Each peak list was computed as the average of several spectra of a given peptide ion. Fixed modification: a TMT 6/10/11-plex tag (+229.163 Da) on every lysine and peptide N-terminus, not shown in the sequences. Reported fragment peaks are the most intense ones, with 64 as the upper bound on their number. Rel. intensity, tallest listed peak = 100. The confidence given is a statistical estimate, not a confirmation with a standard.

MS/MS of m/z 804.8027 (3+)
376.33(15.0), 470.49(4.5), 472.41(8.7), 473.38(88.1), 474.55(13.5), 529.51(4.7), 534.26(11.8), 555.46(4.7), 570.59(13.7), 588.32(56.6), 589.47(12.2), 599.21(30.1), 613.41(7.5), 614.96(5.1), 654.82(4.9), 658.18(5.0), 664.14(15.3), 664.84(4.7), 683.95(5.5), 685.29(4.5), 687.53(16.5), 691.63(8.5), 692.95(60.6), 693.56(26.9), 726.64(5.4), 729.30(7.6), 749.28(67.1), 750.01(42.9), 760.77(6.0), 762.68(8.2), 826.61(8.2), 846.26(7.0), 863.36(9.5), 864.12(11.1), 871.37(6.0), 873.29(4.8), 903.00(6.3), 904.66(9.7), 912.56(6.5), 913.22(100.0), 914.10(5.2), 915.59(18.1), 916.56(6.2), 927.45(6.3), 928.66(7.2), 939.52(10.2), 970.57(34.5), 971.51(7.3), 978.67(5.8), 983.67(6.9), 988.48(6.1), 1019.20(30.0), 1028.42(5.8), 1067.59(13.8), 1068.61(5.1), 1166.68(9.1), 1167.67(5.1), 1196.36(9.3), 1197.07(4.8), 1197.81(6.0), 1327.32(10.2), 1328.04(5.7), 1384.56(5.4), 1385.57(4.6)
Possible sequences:
- NILQQLQIM(+15.99)GIIDVDPK - high, 99%
Theoretical neutral mass: 2411.3864 Da; Share of listed intensity explained: 61%; Backbone bonds with an ion: 10 of 16; Order not shown by the fragments: N1-I2, L3-Q5, I8-G10, I12-D13
Matched peaks:
  376.33 y_1
  473.38 y_2
  588.32 y_3
  687.53 y_4
  915.59 y_6
  978.67 y_15++
  826.61 b_5
  939.52 b_6
  1067.59 b_7
  692.95 b_10++
  749.28 b_11++
  863.36 b_13++
  913.22 b_14++
  970.57 b_15++
  1019.20 b_16++
  683.95 b_10-H2O++
  570.59 b_3 or y_3-H2O
  474.55 y_2 isotope
  589.47 y_3 isotope
  916.56 y_6 isotope
  1068.61 b_7 isotope

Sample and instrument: Sample species: Zea mays. Which fragmentation method? CID. Fragment tolerance: 0.5 m/z.